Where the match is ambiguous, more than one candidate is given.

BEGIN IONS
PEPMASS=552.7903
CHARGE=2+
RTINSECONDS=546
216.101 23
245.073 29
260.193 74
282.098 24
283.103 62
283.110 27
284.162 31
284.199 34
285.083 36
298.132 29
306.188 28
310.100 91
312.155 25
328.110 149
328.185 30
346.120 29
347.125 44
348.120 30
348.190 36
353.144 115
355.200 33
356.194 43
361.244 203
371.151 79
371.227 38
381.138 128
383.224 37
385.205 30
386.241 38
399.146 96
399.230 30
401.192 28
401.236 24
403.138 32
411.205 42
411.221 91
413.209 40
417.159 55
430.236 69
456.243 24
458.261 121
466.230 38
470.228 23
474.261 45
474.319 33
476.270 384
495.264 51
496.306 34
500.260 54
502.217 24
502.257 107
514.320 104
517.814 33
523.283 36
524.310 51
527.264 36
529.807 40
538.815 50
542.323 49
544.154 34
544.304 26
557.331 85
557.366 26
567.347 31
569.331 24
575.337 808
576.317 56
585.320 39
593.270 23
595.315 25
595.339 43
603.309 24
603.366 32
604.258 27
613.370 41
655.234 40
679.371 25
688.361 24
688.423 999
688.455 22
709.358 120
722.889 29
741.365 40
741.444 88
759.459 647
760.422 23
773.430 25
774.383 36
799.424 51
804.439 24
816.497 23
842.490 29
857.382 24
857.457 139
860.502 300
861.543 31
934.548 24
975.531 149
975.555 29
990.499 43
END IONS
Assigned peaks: 260.193 is y2 +LK, 361.244 is y3 +T, 476.270 is y4 +D, 575.337 is y5 +V, 688.423 is y6 +L, 759.459 is y7 +A, 860.502 is y8 +T, 975.531 is y9 +D, 245.073 is b2 +ED, 346.120 is b3 +T, 417.159 is b4 +A, 458.261 is y4-H2O, 557.331 is y5-H2O, 741.444 is y7-H2O, 371.227 is y7-H2O++, 842.490 is y8-H2O, 328.110 is b3-H2O, 399.146 is b4-H2O, 328.185 is int(LVD)
Call: EDTALVDTLK
Match confidence: 99%
Mods: none; Formula: C47H81N11O19; Explained intensity: 56%; Bonds covered: 8 of 9; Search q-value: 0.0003; Residues whose order the peaks leave open: L9-K10

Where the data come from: Proteolysis was carried out with trypsin.